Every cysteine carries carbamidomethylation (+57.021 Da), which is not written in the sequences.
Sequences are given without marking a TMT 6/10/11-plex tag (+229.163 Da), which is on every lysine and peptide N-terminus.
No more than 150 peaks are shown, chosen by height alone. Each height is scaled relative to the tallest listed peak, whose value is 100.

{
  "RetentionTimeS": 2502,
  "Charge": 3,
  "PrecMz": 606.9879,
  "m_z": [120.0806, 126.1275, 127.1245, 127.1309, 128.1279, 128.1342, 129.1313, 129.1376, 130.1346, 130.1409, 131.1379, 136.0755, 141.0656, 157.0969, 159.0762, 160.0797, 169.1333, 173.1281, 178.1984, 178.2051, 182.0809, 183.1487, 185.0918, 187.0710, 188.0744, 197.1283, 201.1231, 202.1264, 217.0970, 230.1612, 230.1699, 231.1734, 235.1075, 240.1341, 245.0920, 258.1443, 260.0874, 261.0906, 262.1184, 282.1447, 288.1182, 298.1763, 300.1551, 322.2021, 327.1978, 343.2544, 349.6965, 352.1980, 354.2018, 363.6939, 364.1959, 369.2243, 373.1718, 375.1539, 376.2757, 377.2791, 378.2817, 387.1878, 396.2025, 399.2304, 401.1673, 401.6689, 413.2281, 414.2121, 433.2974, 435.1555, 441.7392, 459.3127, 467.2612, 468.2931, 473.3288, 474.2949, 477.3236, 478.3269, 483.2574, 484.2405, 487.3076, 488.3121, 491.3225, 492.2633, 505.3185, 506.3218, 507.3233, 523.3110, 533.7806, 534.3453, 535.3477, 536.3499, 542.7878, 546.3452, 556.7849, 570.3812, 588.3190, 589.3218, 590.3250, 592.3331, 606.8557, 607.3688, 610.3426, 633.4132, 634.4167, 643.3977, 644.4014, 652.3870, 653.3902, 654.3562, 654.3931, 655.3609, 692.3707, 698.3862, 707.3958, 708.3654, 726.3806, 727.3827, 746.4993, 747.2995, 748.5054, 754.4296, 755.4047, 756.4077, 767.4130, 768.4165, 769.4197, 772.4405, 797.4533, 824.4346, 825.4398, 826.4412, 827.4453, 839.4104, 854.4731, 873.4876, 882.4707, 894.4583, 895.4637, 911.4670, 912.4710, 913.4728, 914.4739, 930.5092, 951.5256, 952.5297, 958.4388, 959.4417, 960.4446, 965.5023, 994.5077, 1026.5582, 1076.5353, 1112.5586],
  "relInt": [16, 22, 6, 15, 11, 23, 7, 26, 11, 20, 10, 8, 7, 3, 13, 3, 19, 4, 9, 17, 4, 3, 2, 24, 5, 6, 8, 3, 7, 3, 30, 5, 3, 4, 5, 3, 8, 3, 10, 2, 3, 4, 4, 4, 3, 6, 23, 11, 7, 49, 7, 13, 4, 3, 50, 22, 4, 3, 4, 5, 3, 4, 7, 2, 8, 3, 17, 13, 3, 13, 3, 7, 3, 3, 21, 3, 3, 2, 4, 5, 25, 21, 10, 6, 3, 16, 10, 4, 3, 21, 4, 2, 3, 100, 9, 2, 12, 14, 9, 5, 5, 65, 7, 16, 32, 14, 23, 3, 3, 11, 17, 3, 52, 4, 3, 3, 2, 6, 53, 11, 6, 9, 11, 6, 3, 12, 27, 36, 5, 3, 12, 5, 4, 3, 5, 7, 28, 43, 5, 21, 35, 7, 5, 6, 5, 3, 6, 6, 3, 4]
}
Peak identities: 376.28 = y1 +K, 523.31 = y2 +M(ox), 610.34 = y3 +S, 707.40 = y4 +P, 354.20 = y4++, 994.51 = y7 +GTE, 343.25 = b1 +L, 474.29 = b2 +M, 589.32 = b3 +D, 726.38 = b4 +H, 363.69 = b4++, 413.23 = b5++ +V, 882.47 = b6 +G, 441.74 = b6++, 492.26 = b7++ +T, 1112.56 = b8 +E, 556.78 = b8++, 459.31 = y2-CH4SO, 546.35 = y3-CH4SO, 592.33 = y3-H2O, 643.40 = y4-CH4SO, 322.20 = y4-CH4SO++, 772.44 = y5-CH4SO, 873.49 = y6-CH4SO, 930.51 = y7-CH4SO, 708.37 = b4-H2O, 965.50 = b7-H2O, 483.26 = b7-H2O++, 698.39 = a4, 854.47 = a6, 240.13 = internal-VGT-H2O, 258.14 = internal-VGT, 288.12 = internal-GTE, 387.19 = internal-VGTE, 230.17 = whole tag, 126.13 = tag reporter, 127.12 = tag reporter, 127.13 = tag reporter, 128.13 = tag reporter, 128.13 = tag reporter, 129.13 = tag reporter, 129.14 = tag reporter, 130.13 = tag reporter, 130.14 = tag reporter, 131.14 = tag reporter, 231.17 = whole tag M+1, 364.20 = b4++ M+1, 377.28 = y1 M+1, 378.28 = y1 M+2, 590.33 = b3 M+1, 644.40 = y4-CH4SO M+1, 727.38 = b4 M+1
Top candidate: LMDHVGTEPSM(ox)K
Chance of being right: 0.99
Alternatives: nothing close
Source protein: Dolichyl-diphosphooligosaccharide--protein glycosyltransferase subunit 2 (Rpn2, Q9DBG6)
Protein positions: 218-229
Measured neutral mass: 1817.942 Da
Residues the ladder does not order: none

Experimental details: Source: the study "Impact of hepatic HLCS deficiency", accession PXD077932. Organism(s): Mus musculus. The sample: run type: fraction series; material: liver; genotype: Hlcs floxed; time: 24 h fasted; tmt mix: eGFP-injected control and iCre-injected Hlcs liver knockout; fraction: 3. Protease for the digest: trypsin. MS/MS on Orbitrap Fusion Lumos, fragmentation by HCD.